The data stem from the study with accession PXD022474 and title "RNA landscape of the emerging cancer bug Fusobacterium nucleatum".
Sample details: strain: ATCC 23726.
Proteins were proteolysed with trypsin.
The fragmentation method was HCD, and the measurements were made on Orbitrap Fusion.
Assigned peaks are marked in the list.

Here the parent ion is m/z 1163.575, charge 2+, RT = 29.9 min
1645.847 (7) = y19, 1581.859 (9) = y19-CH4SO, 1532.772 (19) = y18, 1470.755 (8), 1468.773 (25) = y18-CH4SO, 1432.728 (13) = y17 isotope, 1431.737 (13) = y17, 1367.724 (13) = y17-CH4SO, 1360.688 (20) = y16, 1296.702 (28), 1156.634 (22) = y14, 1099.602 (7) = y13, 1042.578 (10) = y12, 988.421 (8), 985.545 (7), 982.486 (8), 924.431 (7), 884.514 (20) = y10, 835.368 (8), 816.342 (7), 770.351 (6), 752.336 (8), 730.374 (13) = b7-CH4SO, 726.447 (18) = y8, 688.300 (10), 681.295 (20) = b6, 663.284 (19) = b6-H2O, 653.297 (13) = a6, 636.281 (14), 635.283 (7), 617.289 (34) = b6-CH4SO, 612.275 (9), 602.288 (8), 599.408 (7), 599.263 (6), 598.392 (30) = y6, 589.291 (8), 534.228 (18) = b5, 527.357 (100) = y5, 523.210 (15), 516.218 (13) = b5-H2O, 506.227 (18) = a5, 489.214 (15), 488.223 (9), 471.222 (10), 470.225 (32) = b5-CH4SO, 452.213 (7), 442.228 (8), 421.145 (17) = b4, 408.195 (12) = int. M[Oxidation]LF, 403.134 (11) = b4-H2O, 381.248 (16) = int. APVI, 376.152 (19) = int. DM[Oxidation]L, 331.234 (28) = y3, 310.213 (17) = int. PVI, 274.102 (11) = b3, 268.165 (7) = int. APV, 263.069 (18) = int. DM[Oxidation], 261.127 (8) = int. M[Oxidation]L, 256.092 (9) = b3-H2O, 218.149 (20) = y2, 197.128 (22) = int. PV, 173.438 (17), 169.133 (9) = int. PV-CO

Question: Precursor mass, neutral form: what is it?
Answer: Subtract 1.00728 from the m/z and multiply the result by 2: 2325.135 Da.

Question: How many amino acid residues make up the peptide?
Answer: The peptide has 25 residues.

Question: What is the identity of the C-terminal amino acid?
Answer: It is lysine (K).

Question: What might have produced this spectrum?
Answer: GTDM[Oxidation]LFITAGM[Oxidation]GGGTGTGAAPVIAK
Estimated confidence: high, 99%

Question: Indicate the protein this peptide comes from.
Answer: Cell division protein FtsZ (ftsZ, D5RBA6), residues 92 to 116.

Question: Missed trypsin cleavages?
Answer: There are none.

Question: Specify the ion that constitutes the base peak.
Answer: m/z 527.357, ion y5, the last 5 residues (PVIAK), charge 1+.